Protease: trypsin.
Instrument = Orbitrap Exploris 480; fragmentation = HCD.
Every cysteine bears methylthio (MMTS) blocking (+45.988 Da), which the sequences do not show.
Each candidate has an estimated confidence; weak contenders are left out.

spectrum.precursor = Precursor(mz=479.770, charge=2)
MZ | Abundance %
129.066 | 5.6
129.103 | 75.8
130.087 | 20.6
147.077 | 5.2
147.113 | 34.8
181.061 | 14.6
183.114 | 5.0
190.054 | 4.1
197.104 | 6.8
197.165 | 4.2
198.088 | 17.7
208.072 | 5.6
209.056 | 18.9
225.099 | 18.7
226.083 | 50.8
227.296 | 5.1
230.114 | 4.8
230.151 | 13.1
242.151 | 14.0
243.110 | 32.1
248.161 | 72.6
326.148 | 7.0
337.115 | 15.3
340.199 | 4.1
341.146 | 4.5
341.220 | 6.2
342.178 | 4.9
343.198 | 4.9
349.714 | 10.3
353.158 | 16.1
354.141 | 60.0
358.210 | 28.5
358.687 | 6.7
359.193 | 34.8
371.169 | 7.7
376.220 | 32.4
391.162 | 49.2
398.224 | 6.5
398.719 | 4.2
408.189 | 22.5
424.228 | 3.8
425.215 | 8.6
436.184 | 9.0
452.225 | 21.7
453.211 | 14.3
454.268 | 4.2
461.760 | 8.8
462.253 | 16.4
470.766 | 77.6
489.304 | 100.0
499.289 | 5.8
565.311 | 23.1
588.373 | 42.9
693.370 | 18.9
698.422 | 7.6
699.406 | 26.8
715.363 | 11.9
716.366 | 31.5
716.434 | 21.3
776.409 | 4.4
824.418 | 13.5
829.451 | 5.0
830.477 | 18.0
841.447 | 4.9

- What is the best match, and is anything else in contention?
  QNQVLQTK
ID confidence: 0.99

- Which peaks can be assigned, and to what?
    147.113 y1
  248.161 y2
  376.220 y3
  489.304 y4
  588.373 y5
  716.434 y6
  830.477 y7
  243.110 b2
  371.169 b3
  129.103 y1-H2O
  130.087 y1-NH3
  230.151 y2-H2O
  358.210 y3-H2O
  359.193 y3-NH3
  698.422 y6-H2O
  699.406 y6-NH3
  349.714 y6-H2O^2
  225.099 b2-H2O
  226.083 b2-NH3
  353.158 b3-H2O
  354.141 b3-NH3
  452.225 b4-H2O
  453.211 b4-NH3
  565.311 b5-H2O
  693.370 b6-H2O
  470.766 precursor-H2O^2
  230.114 internal-QT
  242.151 internal-LQ
  341.220 internal-QVL
  342.178 internal-NQV
  343.198 internal-LQT

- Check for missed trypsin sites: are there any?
  No, none.

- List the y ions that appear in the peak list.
  y1, y2, y3, y4, y5, y6 and y7.

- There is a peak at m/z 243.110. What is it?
  The ion b2 accounts for m/z 243.110: the first 2 residues (QN), charge 1+.